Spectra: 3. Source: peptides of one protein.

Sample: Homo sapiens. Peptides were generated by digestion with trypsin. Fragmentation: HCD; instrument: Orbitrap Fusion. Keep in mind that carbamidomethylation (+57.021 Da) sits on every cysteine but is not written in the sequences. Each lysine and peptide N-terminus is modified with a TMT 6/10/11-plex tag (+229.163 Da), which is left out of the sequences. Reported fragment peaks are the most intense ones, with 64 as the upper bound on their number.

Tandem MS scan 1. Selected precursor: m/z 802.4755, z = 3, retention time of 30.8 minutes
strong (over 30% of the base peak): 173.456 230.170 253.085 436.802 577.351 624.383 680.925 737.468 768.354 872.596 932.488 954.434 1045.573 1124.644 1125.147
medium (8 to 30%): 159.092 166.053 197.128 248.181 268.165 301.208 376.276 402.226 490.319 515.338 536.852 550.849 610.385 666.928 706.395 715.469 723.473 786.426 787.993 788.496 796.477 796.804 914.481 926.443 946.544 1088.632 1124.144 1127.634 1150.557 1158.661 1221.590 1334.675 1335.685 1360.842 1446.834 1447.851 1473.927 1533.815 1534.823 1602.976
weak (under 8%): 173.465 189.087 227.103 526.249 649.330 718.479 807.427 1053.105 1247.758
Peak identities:
* 376.276 = y1 +K
* 490.319 = y2 +N
* 577.351 = y3 +S
* 706.395 = y4 +E
* 402.226 = y5^2 +P
* 932.488 = y6 +E
* 1045.573 = y7 +L
* 1158.661 = y8 +L
* 1533.815 = y11 +PMF
* 1053.105 = y14^2 +TLK
* 301.208 = b1 +A
* 515.338 = b3 +TL
* 872.596 = b4 +K
* 436.802 = b4^2
* 550.849 = b6^2 +PM
* 1247.758 = b7 +F
* 624.383 = b7^2
* 1360.842 = b8 +L
* 680.925 = b8^2
* 1473.927 = b9 +L
* 737.468 = b9^2
* 1602.976 = b10 +E
* 786.426 = y5-NH3
* 914.481 = y6-H2O
* 796.477 = precursor-H2O^3
* 796.804 = precursor-NH3^3
* 227.103 = internal EP
* 230.170 = tag ion
* 1534.823 = y11 isotope
Putative peptide: ATLKPMFLLEPESNK
Estimated confidence: near certain
Close rivals: nothing close

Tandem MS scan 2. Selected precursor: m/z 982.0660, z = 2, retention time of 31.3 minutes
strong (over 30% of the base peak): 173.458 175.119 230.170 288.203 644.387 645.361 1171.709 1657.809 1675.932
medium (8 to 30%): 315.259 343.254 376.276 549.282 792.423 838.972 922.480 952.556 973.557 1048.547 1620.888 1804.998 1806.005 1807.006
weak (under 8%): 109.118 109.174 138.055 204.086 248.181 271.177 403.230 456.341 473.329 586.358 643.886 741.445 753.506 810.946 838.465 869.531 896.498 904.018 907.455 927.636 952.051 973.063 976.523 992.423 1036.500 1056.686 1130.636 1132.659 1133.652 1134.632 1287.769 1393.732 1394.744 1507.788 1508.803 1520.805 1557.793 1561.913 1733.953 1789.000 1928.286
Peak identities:
* 175.119 = y1 +R
* 288.203 = y2 +L
* 403.230 = y3 +D
* 792.423 = y6 +IFE
* 907.455 = y7 +D
* 1036.500 = y8 +E
* 1393.732 = y9 +K
* 1507.788 = y10 +N
* 1620.888 = y11 +I
* 810.946 = y11^2
* 343.254 = b1 +L
* 456.341 = b2 +I
* 927.636 = b4 +NK
* 1056.686 = b5 +E
* 1171.709 = b6 +D
* 586.358 = b6^2
* 1675.932 = b10
* 838.465 = b10^2
* 1789.000 = b11 +L
* 271.177 = y2-NH3
* 315.259 = a1
* 973.063 = precursor-H2O^2
* 973.557 = precursor-NH3^2
* 230.170 = tag ion
* 838.972 = b10^2 isotope
* 1394.744 = y9 isotope
* 1508.803 = y10 isotope
Putative peptide: LINKEDIFEDLR
Estimated confidence: near certain
Close rivals: nothing close

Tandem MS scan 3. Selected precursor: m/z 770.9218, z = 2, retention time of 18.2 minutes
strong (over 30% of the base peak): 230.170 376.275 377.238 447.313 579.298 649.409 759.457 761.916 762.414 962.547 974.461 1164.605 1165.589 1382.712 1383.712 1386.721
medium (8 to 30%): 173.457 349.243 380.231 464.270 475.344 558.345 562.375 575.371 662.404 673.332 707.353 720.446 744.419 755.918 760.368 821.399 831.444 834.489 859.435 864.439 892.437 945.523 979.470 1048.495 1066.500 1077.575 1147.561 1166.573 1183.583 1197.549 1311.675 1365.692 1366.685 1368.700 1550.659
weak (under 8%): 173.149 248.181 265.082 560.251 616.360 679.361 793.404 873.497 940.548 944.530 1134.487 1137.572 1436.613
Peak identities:
* 376.275 = y1 +K
* 475.344 = y2 +V
* 562.375 = y3 +S
* 649.409 = y4 +S
* 720.446 = y5 +A
* 834.489 = y6 +N
* 962.547 = y7 +Q
* 1077.575 = y8 +D
* 1164.605 = y9 +S
* 377.238 = b1 +F
* 464.270 = b2 +S
* 579.298 = b3 +D
* 707.353 = b4 +Q
* 821.399 = b5 +N
* 892.437 = b6 +A
* 979.470 = b7 +S
* 1066.500 = b8 +S
* 944.530 = y7-H2O
* 945.523 = y7-NH3
* 1048.495 = b8-H2O
* 1147.561 = b9-H2O
* 349.243 = a1
* 679.361 = a4
* 793.404 = a5
* 864.439 = a6
* 761.916 = precursor-H2O^2
* 762.414 = precursor-NH3^2
* 230.170 = tag ion
Putative peptide: FSDQNASSVK
Estimated confidence: near certain
Close rivals: nothing close

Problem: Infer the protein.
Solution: Dynein axonemal intermediate chain 3 (DNAI3, Q8IWG1).

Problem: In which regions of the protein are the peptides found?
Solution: LINKEDIFEDLR (68-79), FSDQNASSVK (198-207), ATLKPMFLLEPESNK (447-461).

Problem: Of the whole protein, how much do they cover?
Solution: 37 of the 891 residues, or 4%.